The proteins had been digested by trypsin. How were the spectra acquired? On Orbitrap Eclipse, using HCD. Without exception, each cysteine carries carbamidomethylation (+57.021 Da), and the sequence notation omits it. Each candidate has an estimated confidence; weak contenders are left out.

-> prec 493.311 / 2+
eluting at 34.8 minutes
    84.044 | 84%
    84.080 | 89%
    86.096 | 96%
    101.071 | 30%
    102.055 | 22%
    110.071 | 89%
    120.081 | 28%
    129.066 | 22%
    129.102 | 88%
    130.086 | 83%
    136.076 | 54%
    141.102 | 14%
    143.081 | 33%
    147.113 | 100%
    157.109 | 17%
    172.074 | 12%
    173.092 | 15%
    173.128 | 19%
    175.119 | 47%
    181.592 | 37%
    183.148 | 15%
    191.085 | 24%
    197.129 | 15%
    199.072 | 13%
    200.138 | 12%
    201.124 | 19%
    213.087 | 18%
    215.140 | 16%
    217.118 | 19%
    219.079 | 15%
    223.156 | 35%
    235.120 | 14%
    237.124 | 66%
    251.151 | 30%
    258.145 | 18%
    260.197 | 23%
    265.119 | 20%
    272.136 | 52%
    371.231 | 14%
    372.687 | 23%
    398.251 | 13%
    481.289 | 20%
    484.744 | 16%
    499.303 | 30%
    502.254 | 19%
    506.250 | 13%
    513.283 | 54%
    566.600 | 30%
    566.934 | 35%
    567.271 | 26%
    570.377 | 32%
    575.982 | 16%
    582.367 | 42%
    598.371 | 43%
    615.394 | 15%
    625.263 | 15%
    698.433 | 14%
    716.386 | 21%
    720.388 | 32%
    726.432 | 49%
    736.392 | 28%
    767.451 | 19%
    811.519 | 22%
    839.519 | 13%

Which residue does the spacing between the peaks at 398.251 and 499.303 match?
Observed 101.052, residue mass 101.048, matched to threonine (T).

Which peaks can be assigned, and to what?
y1 147.113
imm(L/I) 86.096
imm(K-NH3) 84.080
y1-H2O 129.102
imm(Q-NH3) 84.044
y1-NH3 130.086
b6 726.432
b5 598.371
a5 570.377
imm(Q) 101.071
b4 499.303
y2 260.197
y7-H2O 811.519
b4-H2O 481.289
y3-NH3 371.231
a6 698.433
b3 398.251
b7 839.519

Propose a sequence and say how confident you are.
RQLTVQLK (firm, 98%)

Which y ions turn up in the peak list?
y1 and y2.

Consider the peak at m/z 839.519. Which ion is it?
m/z 839.519 is assigned as b7, that is, the first 7 residues (RQLTVQL), charge 1+.

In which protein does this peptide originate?
KN motif and ankyrin repeat domain-containing protein 2 (KANK2, Q63ZY3), residues 224 to 231.

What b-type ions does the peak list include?
b3, b4, b5, b6 and b7.